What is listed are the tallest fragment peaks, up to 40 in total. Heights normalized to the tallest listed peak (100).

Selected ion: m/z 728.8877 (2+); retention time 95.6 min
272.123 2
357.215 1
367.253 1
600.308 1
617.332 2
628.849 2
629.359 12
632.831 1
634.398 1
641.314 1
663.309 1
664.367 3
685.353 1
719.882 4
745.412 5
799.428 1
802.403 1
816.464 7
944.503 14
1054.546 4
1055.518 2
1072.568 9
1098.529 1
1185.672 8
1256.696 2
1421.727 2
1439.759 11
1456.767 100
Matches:
1. EAALQQAKEELAR | high, 99%
Modifications: none
Calculated monoisotopic mass: 1455.7682 Da
Precursor mass error: -5.0 ppm
Explained intensity: 83%
Backbone bonds with an ion: 9 of 12
Species: Homo sapiens
Measured neutral mass: 1455.761 Da
Specificity: one end was not made by the enzyme
Stretches of unproven order: L11-R13
Marked peaks:
617.33 y5
745.41 y6
816.46 y7
944.50 y8
1072.57 y9
1185.67 y10
1256.70 y11
628.85 y11^2+
664.37 y12^2+
272.12 b3
641.31 b6
1098.53 b10
600.31 y5-NH3
799.43 y7-NH3
1054.55 y9-H2O
632.83 b12-H2O^2+
719.88 p-H2O^2+
1456.77 p

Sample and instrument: This one is from Homo sapiens. The sample: material: esophageal biopsy. Peptides were generated by digestion with trypsin. The instrument in this experiment was timsTOF Pro 2.